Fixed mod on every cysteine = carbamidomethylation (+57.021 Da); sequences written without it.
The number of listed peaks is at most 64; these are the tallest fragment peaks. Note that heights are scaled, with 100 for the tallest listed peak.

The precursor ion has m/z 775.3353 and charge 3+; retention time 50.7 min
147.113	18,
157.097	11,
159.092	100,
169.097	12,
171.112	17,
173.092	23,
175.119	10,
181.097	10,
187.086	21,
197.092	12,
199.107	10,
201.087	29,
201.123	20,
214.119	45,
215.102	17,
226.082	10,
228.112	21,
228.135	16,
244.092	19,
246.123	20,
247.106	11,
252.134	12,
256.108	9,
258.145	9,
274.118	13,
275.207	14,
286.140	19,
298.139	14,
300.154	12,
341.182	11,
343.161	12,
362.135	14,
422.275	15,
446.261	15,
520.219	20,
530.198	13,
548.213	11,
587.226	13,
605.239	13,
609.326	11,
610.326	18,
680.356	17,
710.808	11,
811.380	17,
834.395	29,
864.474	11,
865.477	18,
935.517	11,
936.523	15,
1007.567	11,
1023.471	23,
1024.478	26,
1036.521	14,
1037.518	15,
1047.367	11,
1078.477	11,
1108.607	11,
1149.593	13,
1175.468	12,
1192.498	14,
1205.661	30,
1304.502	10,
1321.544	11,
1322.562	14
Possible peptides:
  [-17.0265]-QYSWGVAEVENEDHCDFKK [very strong, 99%]
Monoisotopic mass: 2322.9852 Da
Matched intensity: 33%
Bond coverage: 10 of 18
Organism: Madurella mycetomatis
Annotation: y(1) at 147.11; imm(W) at 159.09; internal-GVA at 228.14; a(2) at 247.11; y(2) at 275.21; internal-VAE at 300.15; internal-VEN at 343.16; b(3) at 362.14; y(3) at 422.28; a(4) at 520.22; b(4)-H2O at 530.20; b(4) at 548.21; b(5)-H2O at 587.23; b(5) at 605.24; y(11)²⁺ at 710.81; y(6) at 834.40; y(9)-NH3 at 1175.47; y(9) at 1192.50; y(10) at 1321.54

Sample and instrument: Species: Madurella mycetomatis. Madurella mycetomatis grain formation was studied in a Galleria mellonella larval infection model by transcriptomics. Experimental condition: strain: MM55; material: mycelia; treatment: iron limitation; time: 7 days; medium: iron-deplete yeast nitrogen base with glucose and glutamine, pH 6.5; extract: SDS lysate, FASP tryptic digest. Protease used: trypsin. How were the spectra acquired? On Q Exactive, using HCD.